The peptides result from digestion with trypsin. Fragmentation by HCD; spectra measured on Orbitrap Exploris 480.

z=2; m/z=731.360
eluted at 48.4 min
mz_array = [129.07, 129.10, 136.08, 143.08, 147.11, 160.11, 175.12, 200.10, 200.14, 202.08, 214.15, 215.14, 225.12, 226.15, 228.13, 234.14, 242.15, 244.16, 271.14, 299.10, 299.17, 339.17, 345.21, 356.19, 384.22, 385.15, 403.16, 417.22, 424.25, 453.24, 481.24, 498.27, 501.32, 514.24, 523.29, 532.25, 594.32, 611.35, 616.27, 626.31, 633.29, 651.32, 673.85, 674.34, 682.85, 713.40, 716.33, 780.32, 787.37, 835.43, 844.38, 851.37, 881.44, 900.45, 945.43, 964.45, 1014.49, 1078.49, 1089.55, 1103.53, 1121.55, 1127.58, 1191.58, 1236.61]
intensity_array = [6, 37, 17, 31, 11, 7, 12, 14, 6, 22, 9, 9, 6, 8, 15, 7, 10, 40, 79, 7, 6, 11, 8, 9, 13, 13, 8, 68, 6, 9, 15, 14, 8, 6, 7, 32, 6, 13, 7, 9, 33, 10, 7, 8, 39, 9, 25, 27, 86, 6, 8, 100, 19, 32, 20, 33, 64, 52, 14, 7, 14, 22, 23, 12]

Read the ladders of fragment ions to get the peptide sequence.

The precursor has m/z 731.360 and charge 2+, which gives a neutral mass of 1460.705 Da.

y ions: C-terminus first, starting mass water plus a proton (19.018):
y1 175.12: +156.10 = R
y ion 417.22: +242.10 = maybe N + Q; order not shown
y ion 532.25: +115.03 = possibly D
y ion 633.29: +101.04 = T
y ion 780.32: +147.03 = M(+15.99)
y ion 851.37: +71.05 = A
y ion 964.45: +113.08 = L/I
y ion 1078.49: +114.04 = N
y ion 1191.58: +113.09 = L/I
Intact peptide (MH+) less the final y ion: 270.13 = maybe N + R; order not shown

We read the b series from the N-terminus, starting from a proton (1.007):
b2 143.08: +142.07 = possibly A + A
b3 271.14: +128.06 = Q
b4 384.22: +113.08 = L/I
b5 498.27: +114.05 = N
b6 611.35: +113.08 = L/I

These singly charged ions give only part of the sequence: {142.07}QLNLAM[Oxidation]T{115.03}{242.10}R. L is written for L/I.

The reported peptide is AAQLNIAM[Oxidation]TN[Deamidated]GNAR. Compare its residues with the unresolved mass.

142.07 = AA (calculated 142.074)
115.03 = N[Deamidated] (calculated 115.027)
242.10 = GNA (calculated 242.102)
The peptide's calculated mass is 1460.704 Da.

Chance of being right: 0.99
Marked peaks: 143.08 b2, 175.12 y1, 200.10 internal-AQ, 200.14 internal-LN-CO, 214.15 internal-QL-CO, 228.13 internal-LN, 242.15 internal-QL, 271.14 b3, 299.17 internal-NIA, 356.19 internal-QLN, 384.22 b4, 417.22 y4, 481.24 b5-NH3, 498.27 b5, 532.25 y5, 594.32 b6-NH3, 611.35 b6, 616.27 y6-NH3, 633.29 y6, 651.32 y12-H2O++, 716.33 y7-CH4SO, 780.32 y7, 787.37 y8-CH4SO, 851.37 y8, 900.45 y9-CH4SO, 964.45 y9, 1014.49 y10-CH4SO, 1078.49 y10, 1127.58 y11-CH4SO, 1191.58 y11